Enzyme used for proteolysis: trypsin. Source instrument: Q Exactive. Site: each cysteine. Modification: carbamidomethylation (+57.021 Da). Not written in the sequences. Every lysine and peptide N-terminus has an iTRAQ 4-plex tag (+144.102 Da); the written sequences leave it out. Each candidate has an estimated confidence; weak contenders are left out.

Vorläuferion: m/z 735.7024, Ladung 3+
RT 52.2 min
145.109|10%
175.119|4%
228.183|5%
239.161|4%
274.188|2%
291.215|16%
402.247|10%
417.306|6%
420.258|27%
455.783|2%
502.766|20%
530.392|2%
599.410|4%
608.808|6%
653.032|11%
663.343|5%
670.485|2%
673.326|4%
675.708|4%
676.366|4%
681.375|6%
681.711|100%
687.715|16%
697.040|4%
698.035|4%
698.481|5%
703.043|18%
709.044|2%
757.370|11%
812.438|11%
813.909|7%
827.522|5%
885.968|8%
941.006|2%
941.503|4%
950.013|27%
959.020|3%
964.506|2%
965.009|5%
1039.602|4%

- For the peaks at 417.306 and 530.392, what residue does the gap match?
  The residue matching the gap of 113.086 is leucine or isoleucine (L/I), residue mass 113.084.

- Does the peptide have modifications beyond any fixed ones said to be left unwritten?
  Yes, modified as follows: phosphorylation on S3 and oxidation on M6.

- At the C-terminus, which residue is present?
  Lysine, i.e. K.

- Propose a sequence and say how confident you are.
  KIS[Phospho]VEM[Oxidation]EGQRQDEK
Match probability: 0.99

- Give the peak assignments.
  intact tag	145.109
y1-NH3+	274.188
y1+	291.215
y2-H2O+	402.247
b1+	417.306
y2+	420.258
y7++	502.766
b2+	530.392
b3-H3PO4+	599.410
y4+	663.343
b4-H3PO4+	698.481
parent-H3PO4+++	703.043
b5-H3PO4+	827.522

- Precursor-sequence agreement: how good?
  The calculated m/z comes out at 735.7031, for an error of -0.9 ppm.

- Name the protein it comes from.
  Microtubule-actin cross-linking factor 1, isoforms 1/2/3/4 (Macf1, Q9QXZ0), residues 2821 to 2834.